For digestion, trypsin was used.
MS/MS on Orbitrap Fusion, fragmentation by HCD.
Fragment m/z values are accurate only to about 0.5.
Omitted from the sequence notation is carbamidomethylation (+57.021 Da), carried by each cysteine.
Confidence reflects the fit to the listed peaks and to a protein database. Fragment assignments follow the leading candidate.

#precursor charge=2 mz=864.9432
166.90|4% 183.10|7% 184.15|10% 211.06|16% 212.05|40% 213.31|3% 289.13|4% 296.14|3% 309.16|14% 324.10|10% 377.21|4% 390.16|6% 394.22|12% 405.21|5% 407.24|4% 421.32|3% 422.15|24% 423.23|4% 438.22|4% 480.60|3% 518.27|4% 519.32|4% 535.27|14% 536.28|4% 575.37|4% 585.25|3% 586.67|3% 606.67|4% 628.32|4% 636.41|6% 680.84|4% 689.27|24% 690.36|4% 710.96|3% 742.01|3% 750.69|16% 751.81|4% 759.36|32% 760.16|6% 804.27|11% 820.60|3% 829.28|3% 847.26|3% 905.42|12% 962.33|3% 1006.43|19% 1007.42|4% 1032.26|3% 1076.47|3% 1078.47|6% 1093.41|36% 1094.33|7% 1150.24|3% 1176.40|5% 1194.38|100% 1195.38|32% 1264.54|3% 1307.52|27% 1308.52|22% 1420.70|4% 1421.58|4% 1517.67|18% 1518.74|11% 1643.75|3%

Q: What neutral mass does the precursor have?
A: 1727.872 Da, i.e. (m/z − 1.00728) × 2.

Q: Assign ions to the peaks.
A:
a2 184.15
b2 212.05
y2 289.13
b3 309.16
y3 390.16
a4 394.22
b4-NH3 405.21
b4 422.15
b4 isotope 423.23
b5-NH3 518.27
b5 535.27
b5 isotope 536.28
b6 636.41
y6 689.27
y6 isotope 690.36
y13 2+ 710.96
y14 2+ 759.36
y7 804.27
y8 905.42
y9 1006.43
y9 isotope 1007.42
y10-NH3 1076.47
y10 1093.41
y10 isotope 1094.33
y11-H2O 1176.40
y11 1194.38
y11 isotope 1195.38
y12 1307.52
y12 isotope 1308.52
y13 1420.70
y13 isotope 1421.58
y14 1517.67
y14 isotope 1518.74

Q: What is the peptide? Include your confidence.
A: PNPLITSTTDGLETNR [confident]

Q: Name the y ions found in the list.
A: y2, y3, y6, y7, y8, y9, y10, y11, y12, y13 and y14.

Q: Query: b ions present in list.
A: b2, b3, b4, b5 and b6.